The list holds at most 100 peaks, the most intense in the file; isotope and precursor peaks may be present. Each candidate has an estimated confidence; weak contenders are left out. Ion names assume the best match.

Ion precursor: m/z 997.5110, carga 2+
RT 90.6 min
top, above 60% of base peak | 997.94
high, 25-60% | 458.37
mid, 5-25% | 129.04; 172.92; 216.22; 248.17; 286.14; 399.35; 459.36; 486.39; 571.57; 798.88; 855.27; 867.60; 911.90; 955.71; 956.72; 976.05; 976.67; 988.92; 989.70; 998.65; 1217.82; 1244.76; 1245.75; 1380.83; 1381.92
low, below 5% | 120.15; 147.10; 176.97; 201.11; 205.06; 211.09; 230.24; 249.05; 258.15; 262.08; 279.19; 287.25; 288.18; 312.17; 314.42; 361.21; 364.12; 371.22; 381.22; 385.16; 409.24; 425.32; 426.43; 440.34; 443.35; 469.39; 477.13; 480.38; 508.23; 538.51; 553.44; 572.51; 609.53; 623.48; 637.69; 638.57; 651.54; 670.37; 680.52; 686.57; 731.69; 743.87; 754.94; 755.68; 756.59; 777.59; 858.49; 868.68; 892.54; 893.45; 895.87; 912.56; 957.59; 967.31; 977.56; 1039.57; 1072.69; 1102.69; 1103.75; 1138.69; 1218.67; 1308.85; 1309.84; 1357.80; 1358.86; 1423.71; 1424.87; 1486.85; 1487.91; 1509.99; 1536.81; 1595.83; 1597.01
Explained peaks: [(458.37, "y(4)"), (286.14, "b(2)"), (571.57, "y(5)"), (955.71, "y(9)"), (248.17, "y(2)"), (956.72, "y(9)+i"), (911.90, "y(16)²⁺"), (1381.92, "y(12)+i"), (1380.83, "y(12)"), (459.36, "y(4)+i"), (486.39, "b(4)"), (399.35, "b(3)"), (855.27, "y(15)²⁺"), (798.88, "y(14)²⁺"), (988.92, "precursor-H2O²⁺"), (1217.82, "y(11)"), (361.21, "y(3)"), (1102.69, "y(10)"), (892.54, "b(7)"), (686.57, "y(6)"), (1595.83, "y(14)"), (893.45, "b(7)+i"), (120.15, "F immonium"), (572.51, "y(5)+i"), (858.49, "y(8)"), (381.22, "b(3)-H2O"), (609.53, "y(11)²⁺"), (1218.67, "y(11)+i"), (1597.01, "y(14)+i"), (1423.71, "b(12)"), (147.10, "y(1)"), (777.59, "b(6)"), (440.34, "y(4)-H2O"), (1308.85, "b(11)"), (1536.81, "b(13)"), (1039.57, "b(8)"), (371.22, "a(3)"), (258.15, "a(2)"), (230.24, "y(2)-H2O"), (553.44, "y(5)-H2O")]
Hits:
- (+43.01)-ELLSKYDFPGDDIPITK: 85%
Chemical formula: C91H140N20O30
Error: +1.5 ppm
Order taken from the database: G10-D11

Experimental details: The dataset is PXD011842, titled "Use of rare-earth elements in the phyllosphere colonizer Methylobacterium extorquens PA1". This one is from Methylorubrum extorquens PA1. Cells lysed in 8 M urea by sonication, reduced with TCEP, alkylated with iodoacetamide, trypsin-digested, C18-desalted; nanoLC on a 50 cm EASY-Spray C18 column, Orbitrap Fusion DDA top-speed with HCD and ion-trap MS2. Experimental condition: strain: PA1; material: bacterial cells. Digestion of the proteins employed trypsin. The instrument was Orbitrap Fusion, and the fragmentation method was HCD. Low-resolution MS/MS; allow 0.5 m/z on fragment masses.